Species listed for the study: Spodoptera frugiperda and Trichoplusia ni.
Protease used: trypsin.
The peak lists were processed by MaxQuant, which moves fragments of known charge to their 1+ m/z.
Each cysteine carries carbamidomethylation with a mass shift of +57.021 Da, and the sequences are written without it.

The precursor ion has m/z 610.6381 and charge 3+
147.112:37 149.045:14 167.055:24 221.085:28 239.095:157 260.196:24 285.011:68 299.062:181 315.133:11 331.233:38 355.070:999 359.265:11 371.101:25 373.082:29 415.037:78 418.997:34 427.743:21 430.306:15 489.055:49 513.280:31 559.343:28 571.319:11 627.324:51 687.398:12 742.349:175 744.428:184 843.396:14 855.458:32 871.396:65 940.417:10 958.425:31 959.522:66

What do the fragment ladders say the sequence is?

Taking the precursor at m/z 610.6381 with its charge of 3+, we get a neutral mass of 1828.892 Da.

y series, read from the C-terminus, beginning at water plus a proton (19.018):
y1 147.112: +128.094 = K
y2 260.196: +113.084 = L/I
y3 331.233: +71.037 = A
y4 430.306: +99.073 = V
y5 559.343: +129.037 = E
y6 687.398: +128.055 = Q
y7 744.428: +57.030 = G
y9 959.522: +215.094 = a gap that fits N + T, or Q + S (order open)
Taking the last y ion from MH+ leaves 870.38 = a gap (residues unknown)

Starting from a proton (1.007), the b series reads from the N-terminus:
b? 513.280: +512.273 = a gap (residues unknown)
b? 627.324: +114.044 = N
b? 742.349: +115.025 = D
b? 871.396: +129.047 = E
b? 958.425: +87.029 = S

Joining the ladders at b 958.425 and y 744.428: 128.05 = Q

Combined: {512.273}NDESQGQEVALK. These steps give only the mass of each gap. Each L may be isoleucine.

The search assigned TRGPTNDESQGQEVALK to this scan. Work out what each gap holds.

The gap of 512.273 is TRGPT, calculated 512.271.
Its calculated mass is 1828.892 Da, and the precursor gives 1828.892.

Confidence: 0.99
What each peak is: 744.43 y7, 742.35 b7, 959.52 y9, 871.40 b8, 627.32 b6, 331.23 y3, 147.11 y1, 855.46 y8-NH3, 958.43 b9, 513.28 b5, 559.34 y5, 260.20 y2, 427.74 y8-H2O++, 430.31 y4, 843.40 a8, 687.40 y6, 315.13 int. GQE, 940.42 b9-H2O